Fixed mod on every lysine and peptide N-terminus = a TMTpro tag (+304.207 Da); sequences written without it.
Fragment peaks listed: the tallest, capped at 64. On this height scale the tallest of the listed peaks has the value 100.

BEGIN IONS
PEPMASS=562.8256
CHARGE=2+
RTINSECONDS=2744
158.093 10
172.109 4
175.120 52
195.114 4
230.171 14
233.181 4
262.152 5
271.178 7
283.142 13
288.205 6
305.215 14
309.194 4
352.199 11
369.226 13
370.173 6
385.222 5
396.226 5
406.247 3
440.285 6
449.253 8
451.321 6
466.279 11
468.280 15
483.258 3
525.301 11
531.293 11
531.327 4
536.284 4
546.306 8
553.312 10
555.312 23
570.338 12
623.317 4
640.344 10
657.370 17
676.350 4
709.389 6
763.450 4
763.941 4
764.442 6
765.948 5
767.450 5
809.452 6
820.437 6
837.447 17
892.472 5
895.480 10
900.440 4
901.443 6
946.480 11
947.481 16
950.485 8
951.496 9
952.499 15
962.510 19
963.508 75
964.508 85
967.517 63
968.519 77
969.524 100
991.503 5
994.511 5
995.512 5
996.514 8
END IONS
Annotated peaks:
| m/z | ion |
|---|---|
| 175.12 | y1 +R |
| 288.21 | y2 +L |
| 570.34 | y5 +PGQ |
| 657.37 | y6 +S |
| 468.28 | b1 +Y |
| 555.31 | b2 +S |
| 709.39 | b4 +PG |
| 837.45 | b5 +Q |
| 158.09 | y1-NH3 |
| 271.18 | y2-NH3 |
| 553.31 | y5-NH3 |
| 640.34 | y6-NH3 |
| 440.29 | a1 |
| 809.45 | a5 |
| 283.14 | int PGQ |
| 370.17 | int SPGQ |
| 396.23 | int PGQL |
| 305.22 | tag ion |
Top candidate: YSPGQLR
Chance of being right: 90%
PTMs: only the fixed ones | Theoretical neutral mass: 1123.6310 Da | Matched intensity: 25% | Bond coverage: 5 of 6 | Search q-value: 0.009 | Protein's organism: Mus musculus | Neutral mass: 1123.637 Da | Order taken from the database: P3-G4

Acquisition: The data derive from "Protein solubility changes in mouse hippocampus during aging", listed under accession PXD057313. The analysed material came from Mus musculus. Conditions of this sample: run type: fraction series; material: hippocampus; fraction: 40. The proteins had been digested by trypsin. The measurements used Orbitrap Exploris 480 as the mass spectrometer and HCD for fragmentation.